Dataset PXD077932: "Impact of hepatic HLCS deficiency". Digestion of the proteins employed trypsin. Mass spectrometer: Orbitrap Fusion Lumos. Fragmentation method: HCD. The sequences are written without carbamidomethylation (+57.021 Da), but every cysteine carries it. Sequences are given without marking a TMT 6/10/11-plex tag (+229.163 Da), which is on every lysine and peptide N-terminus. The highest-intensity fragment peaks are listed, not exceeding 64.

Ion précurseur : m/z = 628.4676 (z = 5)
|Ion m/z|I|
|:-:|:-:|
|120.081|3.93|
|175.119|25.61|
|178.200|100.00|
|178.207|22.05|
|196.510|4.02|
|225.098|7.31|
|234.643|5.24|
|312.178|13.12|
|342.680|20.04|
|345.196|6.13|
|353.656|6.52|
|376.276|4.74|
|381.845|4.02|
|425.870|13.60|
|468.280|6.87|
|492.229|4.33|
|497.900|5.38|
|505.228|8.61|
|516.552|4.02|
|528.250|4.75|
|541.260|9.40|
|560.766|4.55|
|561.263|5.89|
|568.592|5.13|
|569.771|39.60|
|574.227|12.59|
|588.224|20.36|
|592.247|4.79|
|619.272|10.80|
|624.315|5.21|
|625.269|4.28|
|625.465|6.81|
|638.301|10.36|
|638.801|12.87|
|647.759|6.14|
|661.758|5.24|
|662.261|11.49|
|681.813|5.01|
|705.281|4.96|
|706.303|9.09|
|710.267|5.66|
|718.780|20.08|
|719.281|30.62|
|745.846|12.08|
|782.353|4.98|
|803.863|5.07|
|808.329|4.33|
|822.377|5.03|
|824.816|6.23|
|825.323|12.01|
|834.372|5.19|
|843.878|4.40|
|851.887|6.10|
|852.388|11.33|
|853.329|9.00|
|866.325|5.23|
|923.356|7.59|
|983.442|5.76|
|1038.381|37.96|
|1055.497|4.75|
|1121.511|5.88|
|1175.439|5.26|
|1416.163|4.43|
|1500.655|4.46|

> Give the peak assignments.
175.119 = y1 +R, 312.178 = y2 +H, 468.280 = y3 +R, 234.643 = y3^2+, 342.680 = y5^2+ +TD, 541.260 = y9^2+, 569.771 = y10^2+ +G, 638.301 = y11^2+ +H, 425.870 = y11^3+, 681.813 = y12^2+ +S, 745.846 = y14^2+ +GA, 851.887 = y16^2+ +PD, 345.196 = b1 +D, 505.228 = b2 +C, 619.272 = b3 +N, 706.303 = b4 +S, 923.356 = b6 +CG, 1038.381 = b7 +D, 1175.439 = b8 +H, 588.224 = b8^2+, 661.758 = b9^2+ +F, 718.780 = b10^2+ +N, 824.816 = b12^2+ +PD, 853.329 = b13^2+ +G, 782.353 = y6-17, 1121.511 = y10-17, 560.766 = y10-18^2+, 561.263 = y10-17^2+, 710.267 = b10-17^2+, 225.098 = int(SH), 120.081 = Imm-F, 638.801 = y11^2+ 13C, 719.281 = b10^2+ 13C, 825.323 = b12^2+ 13C, 852.388 = y16^2+ 13C

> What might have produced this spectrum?
DCNSCGDHFNPDGASHGGPQDTDRHR (almost certain)

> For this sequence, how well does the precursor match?
The expected m/z is 628.4676, making the error 0.0 ppm.